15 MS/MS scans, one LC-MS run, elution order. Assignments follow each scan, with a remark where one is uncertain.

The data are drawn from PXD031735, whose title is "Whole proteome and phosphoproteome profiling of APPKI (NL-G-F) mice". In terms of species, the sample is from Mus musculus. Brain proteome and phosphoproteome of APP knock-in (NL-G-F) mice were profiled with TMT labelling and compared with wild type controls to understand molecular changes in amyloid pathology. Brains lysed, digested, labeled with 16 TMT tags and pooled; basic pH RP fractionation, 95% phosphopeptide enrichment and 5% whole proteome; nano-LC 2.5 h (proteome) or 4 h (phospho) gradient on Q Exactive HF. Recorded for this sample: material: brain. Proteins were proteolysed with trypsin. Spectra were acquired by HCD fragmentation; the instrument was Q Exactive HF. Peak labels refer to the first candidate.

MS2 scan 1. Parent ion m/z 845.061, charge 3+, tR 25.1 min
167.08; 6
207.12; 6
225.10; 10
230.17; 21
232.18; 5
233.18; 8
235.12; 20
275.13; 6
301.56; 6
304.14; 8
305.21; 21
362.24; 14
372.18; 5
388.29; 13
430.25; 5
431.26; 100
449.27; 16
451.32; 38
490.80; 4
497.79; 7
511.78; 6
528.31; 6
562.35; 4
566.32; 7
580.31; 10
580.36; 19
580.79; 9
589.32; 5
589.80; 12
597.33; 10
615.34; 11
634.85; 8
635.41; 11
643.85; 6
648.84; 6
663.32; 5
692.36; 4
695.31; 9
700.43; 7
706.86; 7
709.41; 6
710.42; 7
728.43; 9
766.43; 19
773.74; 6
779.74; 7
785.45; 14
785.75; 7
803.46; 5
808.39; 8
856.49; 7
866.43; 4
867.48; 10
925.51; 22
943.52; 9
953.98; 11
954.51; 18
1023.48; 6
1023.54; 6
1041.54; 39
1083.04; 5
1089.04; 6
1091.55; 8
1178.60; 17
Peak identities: 451.32 [y1 +K(+304.21)], 580.36 [y2 +E], 709.41 [y3 +E], 766.43 [y4 +G], 867.48 [y5 +T], 954.51 [y6 +S], 1041.54 [y7 +S], 1178.60 [y8 +H], 589.80 [y8^2], 706.86 [y10^2 +PH], 362.24 [b1 +(+304.21)-G], 562.35 [y2-H2O], 1023.54 [y7-H2O], 580.79 [y8-H2O^2], 953.98 [y16-H3PO4^2], 431.26 [b2-H3PO4], 528.31 [b3-H3PO4], 615.34 [b4-H3PO4], 695.31 [b4-H2O], 728.43 [b5-H3PO4], 808.39 [b5-H2O], 785.45 [b6-H3PO4], 856.49 [b7-H3PO4], 1023.48 [b8-H3PO4], 207.12 [PH-CO internal], 225.10 [HS internal], 235.12 [PH internal], 275.13 [HH internal], 372.18 [PHH internal], 305.21 [whole tag]
Proposed peptide: (+304.21)-GS(+79.97)PSLGAS(+79.97)PHHSSTGEEK(+304.21) (very strong, 98%)
Protein match: Rab11 family-interacting protein 5 (Rab11fip5, Q8R361); Measured neutral mass: 2532.161 Da

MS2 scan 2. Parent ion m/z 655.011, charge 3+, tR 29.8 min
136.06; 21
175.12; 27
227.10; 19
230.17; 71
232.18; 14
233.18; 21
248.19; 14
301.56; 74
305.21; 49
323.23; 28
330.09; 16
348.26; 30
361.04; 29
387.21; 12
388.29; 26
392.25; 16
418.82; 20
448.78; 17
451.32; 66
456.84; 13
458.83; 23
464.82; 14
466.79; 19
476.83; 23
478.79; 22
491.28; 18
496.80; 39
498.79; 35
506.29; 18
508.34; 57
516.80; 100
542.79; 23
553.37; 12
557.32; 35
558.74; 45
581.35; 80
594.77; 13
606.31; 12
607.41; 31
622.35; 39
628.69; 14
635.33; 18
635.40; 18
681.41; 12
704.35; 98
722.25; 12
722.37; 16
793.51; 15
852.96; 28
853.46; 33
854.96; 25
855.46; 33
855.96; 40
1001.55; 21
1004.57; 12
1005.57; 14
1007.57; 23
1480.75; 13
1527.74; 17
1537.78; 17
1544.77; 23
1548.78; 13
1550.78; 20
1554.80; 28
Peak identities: 451.32 [y1 +K(+304.21)], 508.34 [y2 +G], 607.41 [y3 +V], 793.51 [y5 +SV], 581.35 [y8^2 +PRD], 392.25 [b1 +(+304.21)-S], 506.29 [b2 +N], 635.33 [b3 +E], 704.35 [b4-H3PO4], 622.35 [p-H3PO4^3], 305.21 [whole tag]
Proposed peptide: (+304.21)-SNES(+79.97)PRDSVVGK(+304.21) (very strong, 98%)
Protein match: Hyccin 2 (Hycc2, Q8C729); Measured neutral mass: 1962.011 Da

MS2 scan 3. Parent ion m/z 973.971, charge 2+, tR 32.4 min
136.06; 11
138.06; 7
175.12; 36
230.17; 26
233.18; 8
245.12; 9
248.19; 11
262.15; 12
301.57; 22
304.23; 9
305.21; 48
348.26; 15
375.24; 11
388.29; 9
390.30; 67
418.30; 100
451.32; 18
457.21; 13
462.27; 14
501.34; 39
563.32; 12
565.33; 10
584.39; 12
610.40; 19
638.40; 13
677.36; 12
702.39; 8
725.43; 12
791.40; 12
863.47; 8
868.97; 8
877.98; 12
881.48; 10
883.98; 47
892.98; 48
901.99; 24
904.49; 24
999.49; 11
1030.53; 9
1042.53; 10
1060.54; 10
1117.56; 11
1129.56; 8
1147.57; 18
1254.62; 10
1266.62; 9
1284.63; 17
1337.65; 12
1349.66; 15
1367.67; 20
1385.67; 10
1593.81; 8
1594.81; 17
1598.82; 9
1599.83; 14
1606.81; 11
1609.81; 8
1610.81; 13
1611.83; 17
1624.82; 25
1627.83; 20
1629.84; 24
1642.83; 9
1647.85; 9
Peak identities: 175.12 [y1 +R], 262.15 [y2 +S], 375.24 [y3 +I], 462.27 [y4 +S], 563.32 [y5 +T], 677.36 [y6 +N], 791.40 [y7 +N], 904.49 [y8 +L], 418.30 [b1 +(+304.21)-L], 565.33 [b2 +M(+15.99)], 702.39 [b3 +H], 245.12 [y2-NH3], 1060.54 [y10-H3PO4], 1147.57 [y11-H3PO4], 1284.63 [y12-H3PO4], 501.34 [b2-CH4SO], 638.40 [b3-CH4SO], 725.43 [b4-CH4SO], 390.30 [a1], 305.21 [whole tag]
Proposed peptide: (+304.21)-LM(+15.99)HSSS(+79.97)LNNTSISR (weak, 60%); (+304.21)-LM(+15.99)HSS(+79.97)SLNNTSISR (very weak, 30%); (+304.21)-LM(+15.99)HS(+79.97)SSLNNTSISR (very weak, 5%)
These differ only in where the modification sits.
Protein match: Phosphodiesterase (Pde4b, B1AWC9); Measured neutral mass: 1945.927 Da

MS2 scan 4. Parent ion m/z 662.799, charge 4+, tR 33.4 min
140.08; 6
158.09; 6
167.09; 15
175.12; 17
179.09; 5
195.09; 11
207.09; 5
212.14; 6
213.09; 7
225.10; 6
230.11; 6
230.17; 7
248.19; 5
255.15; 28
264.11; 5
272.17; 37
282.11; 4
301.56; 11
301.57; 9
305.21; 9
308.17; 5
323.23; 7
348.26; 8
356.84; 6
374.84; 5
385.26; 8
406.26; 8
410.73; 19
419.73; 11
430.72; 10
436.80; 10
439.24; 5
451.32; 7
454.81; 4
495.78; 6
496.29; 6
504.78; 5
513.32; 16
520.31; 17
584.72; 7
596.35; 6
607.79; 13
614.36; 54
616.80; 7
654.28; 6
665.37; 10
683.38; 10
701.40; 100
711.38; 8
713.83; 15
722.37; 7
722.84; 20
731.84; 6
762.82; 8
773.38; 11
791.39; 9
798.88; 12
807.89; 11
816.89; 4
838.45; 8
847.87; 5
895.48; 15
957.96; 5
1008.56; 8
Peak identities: 175.12 [y1 +R], 272.17 [y2 +P], 385.26 [y3 +I], 513.32 [y4 +Q], 614.36 [y5 +T], 701.40 [y6 +S], 838.45 [y7 +H], 419.73 [y7^2], 895.48 [y8 +G], 1008.56 [y9 +L], 504.78 [y9^2], 406.26 [b1 +(+304.21)-T], 520.31 [b2 +N], 158.09 [y1-NH3], 255.15 [y2-NH3], 496.29 [y4-NH3], 596.35 [y5-H2O], 683.38 [y6-H2O], 410.73 [y7-H2O^2], 439.24 [y8-H2O^2], 495.78 [y9-H2O^2], 791.39 [b5-H3PO4], 167.09 [GH-CO internal], 195.09 [GH internal], 207.09 [HS-H2O internal], 213.09 [PD internal], 225.10 [HS internal], 230.11 [TQ internal], 308.17 [LGH internal], 305.21 [whole tag]
Proposed peptide: (+304.21)-TNS(+79.97)SDSERS(+79.97)PDLGHSTQIPR (very weak, 30%); (+304.21)-TNSS(+79.97)DSERS(+79.97)PDLGHSTQIPR (very weak, 30%); (+304.21)-TNSSDS(+79.97)ERS(+79.97)PDLGHSTQIPR (very weak, 20%); (+304.21)-TNS(+79.97)SDS(+79.97)ERSPDLGHSTQIPR (very weak, 10%)
These differ only in where the modification sits.
Protein match: Phosphofurin acidic cluster sorting protein 1 (Pacs1, Q8K212); Measured neutral mass: 2647.167 Da

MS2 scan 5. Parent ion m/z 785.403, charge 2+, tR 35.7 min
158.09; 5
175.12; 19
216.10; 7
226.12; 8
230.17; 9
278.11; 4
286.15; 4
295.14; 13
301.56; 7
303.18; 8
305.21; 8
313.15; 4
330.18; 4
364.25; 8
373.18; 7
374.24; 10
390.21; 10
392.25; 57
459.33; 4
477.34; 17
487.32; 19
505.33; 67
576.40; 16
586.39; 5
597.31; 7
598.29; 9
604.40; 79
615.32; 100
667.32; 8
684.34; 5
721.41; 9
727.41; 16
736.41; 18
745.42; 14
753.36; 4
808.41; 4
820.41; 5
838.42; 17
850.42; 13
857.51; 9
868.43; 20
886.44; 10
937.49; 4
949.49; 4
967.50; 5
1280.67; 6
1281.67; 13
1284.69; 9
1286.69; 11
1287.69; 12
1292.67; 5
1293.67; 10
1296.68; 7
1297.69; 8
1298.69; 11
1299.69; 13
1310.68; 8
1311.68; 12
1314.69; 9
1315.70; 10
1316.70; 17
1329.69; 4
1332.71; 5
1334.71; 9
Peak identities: 175.12 [y1 +R], 303.18 [y2 +Q], 390.21 [y3 +S], 615.32 [y5 +PQ], 392.25 [b1 +(+304.21)-S], 505.33 [b2 +I], 604.40 [b3 +V], 158.09 [y1-NH3], 286.15 [y2-NH3], 373.18 [y3-NH3], 597.31 [y5-H2O], 598.29 [y5-NH3], 684.34 [y6-H3PO4], 868.43 [y8-H3PO4], 967.50 [y9-H3PO4], 487.32 [b2-H2O], 586.39 [b3-H2O], 857.51 [b6-H3PO4], 364.25 [a1], 477.34 [a2], 576.40 [a3], 736.41 [p-H3PO4^2], 216.10 [QS internal], 226.12 [PQ internal], 295.14 [PQS-H2O internal], 313.15 [PQS internal], 305.21 [whole tag]
Proposed peptide: (+304.21)-SIVPSS(+79.97)PQSQR (strong, 95%)
Protein match: Stromal interaction molecule 2 (Stim2, P83093); Measured neutral mass: 1568.791 Da

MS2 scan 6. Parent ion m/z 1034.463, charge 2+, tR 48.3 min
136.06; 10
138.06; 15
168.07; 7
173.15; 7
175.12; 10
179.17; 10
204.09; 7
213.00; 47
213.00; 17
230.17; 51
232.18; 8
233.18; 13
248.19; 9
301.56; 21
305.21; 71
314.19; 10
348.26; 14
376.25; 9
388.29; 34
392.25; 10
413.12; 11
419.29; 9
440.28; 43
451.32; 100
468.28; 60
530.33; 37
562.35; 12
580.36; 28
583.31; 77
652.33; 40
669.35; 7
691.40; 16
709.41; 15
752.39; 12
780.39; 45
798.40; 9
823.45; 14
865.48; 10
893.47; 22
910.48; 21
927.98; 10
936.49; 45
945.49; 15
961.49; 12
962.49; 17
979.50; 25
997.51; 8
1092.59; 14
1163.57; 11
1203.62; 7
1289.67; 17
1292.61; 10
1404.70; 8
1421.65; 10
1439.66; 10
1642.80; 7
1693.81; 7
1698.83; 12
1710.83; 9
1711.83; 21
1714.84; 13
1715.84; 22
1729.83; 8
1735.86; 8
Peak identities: 451.32 [y1 +K(+304.21)], 580.36 [y2 +E], 709.41 [y3 +E], 823.45 [y4 +N], 910.48 [y5 +S], 468.28 [b1 +(+304.21)-Y], 583.31 [b2 +D], 562.35 [y2-H2O], 691.40 [y3-H2O], 979.50 [y6-H3PO4], 1092.59 [y7-H3PO4], 652.33 [b3-H3PO4], 780.39 [b4-H3PO4], 893.47 [b5-H3PO4], 440.28 [a1], 305.21 [whole tag]
Proposed peptide: (+304.21)-YDS(+79.97)QLS(+79.97)SNEEK(+304.21) (strong, 95%)
Protein match: Zinc transporter ZIP6 (Slc39a6, Q8C145); Measured neutral mass: 2066.911 Da

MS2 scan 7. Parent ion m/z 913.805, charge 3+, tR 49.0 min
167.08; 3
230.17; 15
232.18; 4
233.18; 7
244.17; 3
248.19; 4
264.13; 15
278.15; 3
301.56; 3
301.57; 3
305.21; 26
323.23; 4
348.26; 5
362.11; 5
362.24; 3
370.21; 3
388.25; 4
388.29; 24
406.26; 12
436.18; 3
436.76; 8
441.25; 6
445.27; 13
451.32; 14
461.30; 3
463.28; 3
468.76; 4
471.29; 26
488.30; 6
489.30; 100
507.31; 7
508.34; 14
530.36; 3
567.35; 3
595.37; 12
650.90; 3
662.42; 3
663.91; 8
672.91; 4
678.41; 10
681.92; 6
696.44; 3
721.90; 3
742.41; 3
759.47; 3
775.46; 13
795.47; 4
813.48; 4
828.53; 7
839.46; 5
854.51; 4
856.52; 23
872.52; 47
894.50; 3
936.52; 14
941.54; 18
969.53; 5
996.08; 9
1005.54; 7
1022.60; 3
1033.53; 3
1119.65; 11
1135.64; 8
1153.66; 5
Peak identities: 451.32 [y1 +K(+304.21)], 508.34 [y2 +G], 595.37 [y3 +S], 742.41 [y4 +M(+15.99)], 839.46 [y5 +P], 936.52 [y6 +P], 468.76 [y6^2], 406.26 [b1 +(+304.21)-T], 507.31 [b2 +T], 721.90 [b7^2], 678.41 [y4-CH4SO], 775.46 [y5-CH4SO], 872.52 [y6-CH4SO], 436.76 [y6-CH4SO^2], 1005.54 [y7-H3PO4], 489.30 [b2-H2O], 672.91 [b7-H3PO4^2], 362.11 [PPS(+79.97) internal], 305.21 [whole tag]
Proposed peptide: (+304.21)-TTPPT(+79.97)QK(+304.21)PPS(+79.97)PPM(+15.99)SGK(+304.21) (moderate, 80%); (+304.21)-TT(+79.97)PPTQK(+304.21)PPS(+79.97)PPM(+15.99)SGK(+304.21) (very weak, 20%)
These differ only in where the modification sits.
Protein match: Abl interactor 2 (Abi2, P62484); Measured neutral mass: 2738.393 Da

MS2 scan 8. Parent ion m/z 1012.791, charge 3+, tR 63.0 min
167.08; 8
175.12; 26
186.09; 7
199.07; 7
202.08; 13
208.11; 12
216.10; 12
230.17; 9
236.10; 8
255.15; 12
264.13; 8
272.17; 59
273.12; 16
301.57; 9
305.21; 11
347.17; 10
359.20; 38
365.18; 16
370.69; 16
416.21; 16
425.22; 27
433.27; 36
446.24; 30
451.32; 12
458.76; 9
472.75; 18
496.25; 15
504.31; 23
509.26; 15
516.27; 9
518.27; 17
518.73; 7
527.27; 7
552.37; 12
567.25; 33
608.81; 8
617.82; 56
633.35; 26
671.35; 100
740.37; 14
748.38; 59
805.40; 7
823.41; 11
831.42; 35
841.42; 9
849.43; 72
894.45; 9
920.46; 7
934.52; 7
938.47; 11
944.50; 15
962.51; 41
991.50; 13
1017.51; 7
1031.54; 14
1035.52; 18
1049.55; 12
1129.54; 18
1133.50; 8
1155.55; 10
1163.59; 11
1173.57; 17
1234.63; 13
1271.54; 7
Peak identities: 175.12 [y1 +R], 272.17 [y2 +P], 359.20 [y3 +S], 446.24 [y4 +S], 671.35 [y6 +PQ], 518.73 [y9^2 +PTS(+79.97)], 1133.50 [y10 +P], 567.25 [y10^2], 433.27 [b1 +(+304.21)-Q], 504.31 [b2 +A], 633.35 [b3 +E], 748.38 [b4 +D], 849.43 [b5 +T], 962.51 [b6 +I], 1049.55 [b7 +S], 1163.59 [b8 +N], 1234.63 [b9 +A], 255.15 [y2-NH3], 740.37 [y7-H3PO4], 370.69 [y7-H3PO4^2], 841.42 [y8-H3PO4], 938.47 [y9-H3PO4], 1035.52 [y10-H3PO4], 518.27 [y10-H3PO4^2], 831.42 [b5-H2O], 944.50 [b6-H2O], 1031.54 [b7-H2O], 934.52 [a6], 186.09 [NA internal], 202.08 [SN internal], 216.10 [SQ internal], 273.12 [SNA internal], 416.21 [TISN internal], 305.21 [whole tag]
Proposed peptide: (+304.21)-QAEDTISNASSQLSS(+79.97)PPTS(+79.97)PQSSPR (moderate, 80%); (+304.21)-QAEDTISNASSQLS(+79.97)SPPTS(+79.97)PQSSPR (very weak, 15%)
These differ only in where the modification sits.
Protein match: Rap guanine nucleotide exchange factor 2 (Rapgef2, Q8CHG7); Measured neutral mass: 3035.351 Da

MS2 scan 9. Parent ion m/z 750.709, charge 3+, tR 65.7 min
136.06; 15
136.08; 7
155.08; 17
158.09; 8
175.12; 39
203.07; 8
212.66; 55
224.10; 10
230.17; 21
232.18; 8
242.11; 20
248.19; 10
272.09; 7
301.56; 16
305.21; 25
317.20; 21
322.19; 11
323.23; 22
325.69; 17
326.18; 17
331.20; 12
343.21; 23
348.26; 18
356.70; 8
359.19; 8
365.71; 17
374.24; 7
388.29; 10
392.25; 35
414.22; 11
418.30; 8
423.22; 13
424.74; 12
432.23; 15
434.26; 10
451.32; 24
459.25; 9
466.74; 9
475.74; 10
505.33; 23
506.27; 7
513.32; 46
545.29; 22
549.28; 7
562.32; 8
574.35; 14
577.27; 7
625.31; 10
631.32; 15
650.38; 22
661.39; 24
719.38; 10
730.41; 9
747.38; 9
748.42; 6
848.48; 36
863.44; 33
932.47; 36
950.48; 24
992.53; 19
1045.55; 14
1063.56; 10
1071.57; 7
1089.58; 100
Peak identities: 175.12 [y1 +R], 343.21 [y3 +PA], 513.32 [y5 +GL], 650.38 [y6 +H], 325.69 [y6^2], 848.48 [y8 +PT], 424.74 [y8^2], 992.53 [y10 +GS], 1089.58 [y11 +P], 545.29 [y11^2], 392.25 [b1 +(+304.21)-S], 505.33 [b2 +L], 158.09 [y1-NH3], 326.18 [y3-NH3], 459.25 [y9-H2O^2], 1071.57 [y11-H2O], 574.35 [b3-H3PO4], 661.39 [b4-H3PO4], 748.42 [b5-H3PO4], 863.44 [b6-H3PO4], 950.48 [b7-H3PO4], 1063.56 [b8-H3PO4], 155.08 [PG internal], 203.07 [SD internal], 224.10 [PGS-H2O internal], 242.11 [PGS internal], 506.27 [PTHGL internal], 577.27 [PGSPTH internal], 305.21 [whole tag]
Proposed peptide: (+304.21)-SLS(+79.97)SSDSLPGSPTHGLPAR (moderate, 65%); (+304.21)-SLSS(+79.97)SDSLPGSPTHGLPAR (very weak, 20%); (+304.21)-SLSSS(+79.97)DSLPGSPTHGLPAR (very weak, 10%)
These differ only in where the modification sits.
Protein match: Microtubule-associated serine/threonine-protein kinase 1 (Mast1, Q9R1L5); Measured neutral mass: 2249.105 Da

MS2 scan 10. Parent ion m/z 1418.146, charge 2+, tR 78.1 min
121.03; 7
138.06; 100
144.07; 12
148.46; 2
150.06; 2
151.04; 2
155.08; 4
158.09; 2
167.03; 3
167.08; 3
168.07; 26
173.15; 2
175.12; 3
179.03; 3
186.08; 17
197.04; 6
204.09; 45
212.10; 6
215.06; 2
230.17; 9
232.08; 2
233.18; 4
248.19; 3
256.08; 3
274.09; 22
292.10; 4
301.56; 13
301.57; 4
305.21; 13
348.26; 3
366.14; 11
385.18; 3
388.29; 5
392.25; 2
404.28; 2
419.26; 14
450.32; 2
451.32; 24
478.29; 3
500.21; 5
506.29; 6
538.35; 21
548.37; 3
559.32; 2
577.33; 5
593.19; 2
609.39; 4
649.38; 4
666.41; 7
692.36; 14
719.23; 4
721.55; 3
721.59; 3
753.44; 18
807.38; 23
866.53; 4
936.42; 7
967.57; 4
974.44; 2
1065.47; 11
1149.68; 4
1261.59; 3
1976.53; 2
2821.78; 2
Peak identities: 451.32 [y1 +K(+304.21)], 538.35 [y2 +S], 666.41 [y3 +Q], 753.44 [y4 +S], 866.53 [y5 +L], 967.57 [y6 +T], 419.26 [b1 +(+304.21)-N], 506.29 [b2 +S], 577.33 [b3 +A], 692.36 [b4 +D], 807.38 [b5 +D], 936.42 [b6 +E], 1065.47 [b7 +E], 649.38 [y3-NH3], 1149.68 [y8-H3PO4], 559.32 [b3-H2O], 1261.59 [b9-H3PO4], 478.29 [a2], 305.21 [whole tag]
Proposed peptide: (+304.21)-NSADDEELT(+79.97)NDS(+79.97)LTLSQSK(+304.21) (very strong, 98%)
Protein match: PHD finger protein 14 (Phf14, Q9D4H9); Measured neutral mass: 2834.277 Da

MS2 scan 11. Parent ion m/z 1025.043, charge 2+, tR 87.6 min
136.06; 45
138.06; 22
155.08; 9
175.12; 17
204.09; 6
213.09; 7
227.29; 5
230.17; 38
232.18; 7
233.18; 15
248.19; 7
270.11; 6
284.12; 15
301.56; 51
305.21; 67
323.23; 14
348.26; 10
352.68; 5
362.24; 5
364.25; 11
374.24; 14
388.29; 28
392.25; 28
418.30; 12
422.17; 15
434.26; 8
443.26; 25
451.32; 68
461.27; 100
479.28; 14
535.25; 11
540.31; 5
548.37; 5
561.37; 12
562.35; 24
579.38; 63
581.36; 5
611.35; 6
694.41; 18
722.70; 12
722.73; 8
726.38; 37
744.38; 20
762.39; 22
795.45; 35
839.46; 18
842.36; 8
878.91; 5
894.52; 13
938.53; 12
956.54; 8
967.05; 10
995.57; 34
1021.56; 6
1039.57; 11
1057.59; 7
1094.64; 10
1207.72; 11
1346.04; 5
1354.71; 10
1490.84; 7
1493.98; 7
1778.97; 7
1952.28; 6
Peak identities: 451.32 [y1 +K(+304.21)], 579.38 [y2 +Q], 694.41 [y3 +D], 795.45 [y4 +T], 894.52 [y5 +V], 995.57 [y6 +T], 1094.64 [y7 +V], 1207.72 [y8 +L], 1490.84 [y11 +PAD], 392.25 [b1 +(+304.21)-S], 842.36 [b5], 561.37 [y2-H2O], 562.35 [y2-NH3], 461.27 [b2-H3PO4], 744.38 [b5-H3PO4], 956.54 [b7-H3PO4], 1057.59 [b8-H3PO4], 364.25 [a1], 284.12 [PAD internal], 305.21 [whole tag]
Proposed peptide: (+304.21)-SS(+79.97)PADLVTVTDQK(+304.21) (very strong, 98%)
Protein match: Inositol monophosphatase 1 (Impa1, O55023); Measured neutral mass: 2048.071 Da

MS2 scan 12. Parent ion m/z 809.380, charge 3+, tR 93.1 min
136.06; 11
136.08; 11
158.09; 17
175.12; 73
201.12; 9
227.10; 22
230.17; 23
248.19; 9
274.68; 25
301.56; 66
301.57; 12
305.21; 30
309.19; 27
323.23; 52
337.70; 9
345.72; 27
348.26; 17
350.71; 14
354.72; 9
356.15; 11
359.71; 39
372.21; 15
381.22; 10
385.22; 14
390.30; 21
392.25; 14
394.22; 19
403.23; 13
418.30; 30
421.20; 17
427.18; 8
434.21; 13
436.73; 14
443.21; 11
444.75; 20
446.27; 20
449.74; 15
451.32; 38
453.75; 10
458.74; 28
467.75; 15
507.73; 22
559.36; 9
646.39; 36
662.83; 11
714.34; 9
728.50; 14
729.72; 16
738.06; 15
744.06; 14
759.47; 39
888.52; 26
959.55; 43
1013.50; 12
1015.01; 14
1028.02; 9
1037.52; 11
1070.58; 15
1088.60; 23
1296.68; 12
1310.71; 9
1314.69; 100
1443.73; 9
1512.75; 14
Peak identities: 175.12 [y1 +R], 446.27 [y4 +SLA], 559.36 [y5 +L], 646.39 [y6 +S], 759.47 [y7 +L], 888.52 [y8 +E], 959.55 [y9 +A], 1088.60 [y10 +E], 1314.69 [y12 +PE], 1443.73 [y13 +E], 392.25 [b1 +(+304.21)-S], 274.68 [b2^2 +R], 158.09 [y1-NH3], 1070.58 [y10-H2O], 1296.68 [y12-H2O], 1512.75 [y14-H3PO4], 309.19 [b3-H3PO4^2], 359.71 [b4-H3PO4^2], 443.21 [b5-H3PO4^2], 507.73 [b6-H3PO4^2], 201.12 [LS internal], 227.10 [EP internal], 356.15 [EPE internal], 427.18 [PEEA internal], 305.21 [whole tag]
Proposed peptide: (+304.21)-SRS(+79.97)TS(+79.97)EPEEAELSLSLAR (moderate, 80%); (+304.21)-SRST(+79.97)S(+79.97)EPEEAELSLSLAR (very weak, 15%)
These differ only in where the modification sits.
Protein match: LysM and putative peptidoglycan-binding domain-containing protein 2 (Lysmd2, Q9D7V2); Measured neutral mass: 2425.118 Da

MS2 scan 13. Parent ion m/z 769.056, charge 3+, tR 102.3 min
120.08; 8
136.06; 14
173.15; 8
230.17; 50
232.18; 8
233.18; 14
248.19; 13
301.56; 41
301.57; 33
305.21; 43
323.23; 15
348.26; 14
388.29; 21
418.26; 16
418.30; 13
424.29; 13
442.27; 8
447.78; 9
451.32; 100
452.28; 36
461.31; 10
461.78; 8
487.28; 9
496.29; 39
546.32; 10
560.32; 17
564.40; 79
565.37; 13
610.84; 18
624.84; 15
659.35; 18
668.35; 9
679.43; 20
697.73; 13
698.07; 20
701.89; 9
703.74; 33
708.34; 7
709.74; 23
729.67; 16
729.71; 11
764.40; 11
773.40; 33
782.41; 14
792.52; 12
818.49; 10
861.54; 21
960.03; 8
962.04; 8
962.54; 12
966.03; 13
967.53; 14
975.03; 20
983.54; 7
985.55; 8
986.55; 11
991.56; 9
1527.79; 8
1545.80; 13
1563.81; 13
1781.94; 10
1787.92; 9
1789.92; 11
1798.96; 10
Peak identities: 451.32 [y1 +K(+304.21)], 564.40 [y2 +I], 679.43 [y3 +D], 792.52 [y4 +L], 452.28 [b1 +(+304.21)-F], 565.37 [b2 +L], 418.26 [b4^2 +NR], 461.78 [b5^2 +S], 861.54 [y5-H3PO4], 818.49 [b4-NH3], 991.56 [b6-H3PO4], 496.29 [b6-H3PO4^2], 560.32 [b7-H3PO4^2], 624.84 [b8-H3PO4^2], 708.34 [b9-H3PO4^2], 424.29 [a1], 120.08 [immonium F], 305.21 [whole tag]
Proposed peptide: (+304.21)-FLNRSS(+79.97)QES(+79.97)LDIK(+304.21) (very strong, 98%)
Protein match: Ribosomal protein S6 kinase delta-1 (Rps6kc1, Q8BLK9); Measured neutral mass: 2304.146 Da

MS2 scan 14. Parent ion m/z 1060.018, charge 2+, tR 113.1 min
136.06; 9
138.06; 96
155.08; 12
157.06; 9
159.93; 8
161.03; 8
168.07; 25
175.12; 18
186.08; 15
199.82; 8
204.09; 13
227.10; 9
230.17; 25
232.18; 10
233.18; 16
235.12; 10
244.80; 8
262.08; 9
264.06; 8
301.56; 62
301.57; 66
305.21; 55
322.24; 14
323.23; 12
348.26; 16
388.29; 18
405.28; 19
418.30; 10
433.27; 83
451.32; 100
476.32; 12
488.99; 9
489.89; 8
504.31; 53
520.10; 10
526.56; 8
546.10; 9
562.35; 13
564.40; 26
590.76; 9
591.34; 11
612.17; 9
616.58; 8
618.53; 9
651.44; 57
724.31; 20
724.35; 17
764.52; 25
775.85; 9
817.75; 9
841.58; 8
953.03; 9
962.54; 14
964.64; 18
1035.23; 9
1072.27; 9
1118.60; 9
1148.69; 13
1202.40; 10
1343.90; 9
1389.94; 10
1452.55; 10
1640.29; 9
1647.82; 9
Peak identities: 451.32 [y1 +K(+304.21)], 564.40 [y2 +L], 651.44 [y3 +S], 764.52 [y4 +L], 964.64 [y6 +SI], 433.27 [b1 +(+304.21)-Q], 504.31 [b2 +A], 591.34 [b3 +S], 1148.69 [y8-H3PO4], 405.28 [a1], 476.32 [a2], 305.21 [whole tag]
Proposed peptide: (+304.21)-QASS(+79.97)DS(+79.97)DSILSLK(+304.21) (strong, 95%)
Protein match: Adenomatous polyposis coli protein (Apc, Q61315); Measured neutral mass: 2118.021 Da

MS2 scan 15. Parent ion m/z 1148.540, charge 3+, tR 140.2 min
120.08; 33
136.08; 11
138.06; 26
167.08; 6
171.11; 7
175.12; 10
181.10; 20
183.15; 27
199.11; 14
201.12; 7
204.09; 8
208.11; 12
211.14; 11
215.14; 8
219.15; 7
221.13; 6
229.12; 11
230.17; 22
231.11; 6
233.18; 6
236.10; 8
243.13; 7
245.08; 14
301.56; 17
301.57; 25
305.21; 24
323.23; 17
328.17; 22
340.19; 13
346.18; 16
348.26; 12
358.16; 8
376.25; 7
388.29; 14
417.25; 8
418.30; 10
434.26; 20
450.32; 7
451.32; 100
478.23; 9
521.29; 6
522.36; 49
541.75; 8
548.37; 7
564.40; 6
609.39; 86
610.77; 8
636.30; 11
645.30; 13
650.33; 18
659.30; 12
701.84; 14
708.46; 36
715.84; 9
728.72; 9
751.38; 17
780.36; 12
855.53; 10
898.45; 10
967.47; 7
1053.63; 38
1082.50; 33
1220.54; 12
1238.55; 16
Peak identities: 451.32 [y1 +K(+304.21)], 522.36 [y2 +A], 609.39 [y3 +S], 708.46 [y4 +V], 855.53 [y5 +F], 1053.63 [y7 +PT], 434.26 [b1 +(+304.21)-E], 521.29 [b2 +S], 650.33 [b3 +E], 751.38 [b4 +T], 898.45 [b5 +F], 967.47 [b6-H3PO4], 1082.50 [b7-H3PO4], 171.11 [PT-CO internal], 181.10 [PT-H2O internal], 183.15 [PI-CO internal], 199.11 [PT internal], 201.12 [ID-CO internal], 211.14 [PI internal], 215.14 [IE-CO internal], 229.12 [ID internal], 243.13 [IE internal], 245.08 [DE internal], 328.17 [FPT-H2O internal], 340.19 [PIE internal], 346.18 [FPT internal], 358.16 [IDE internal], 120.08 [immonium F], 305.21 [whole tag]
Proposed peptide: (+304.21)-ESETFS(+79.97)DSS(+79.97)PIEIIDEFPTFVSAK(+304.21) (moderate, 80%); (+304.21)-ESETFS(+79.97)DS(+79.97)SPIEIIDEFPTFVSAK(+304.21) (very weak, 10%)
These differ only in where the modification sits.
Protein match: Reticulon-4 (Rtn4, Q99P72); Measured neutral mass: 3442.598 Da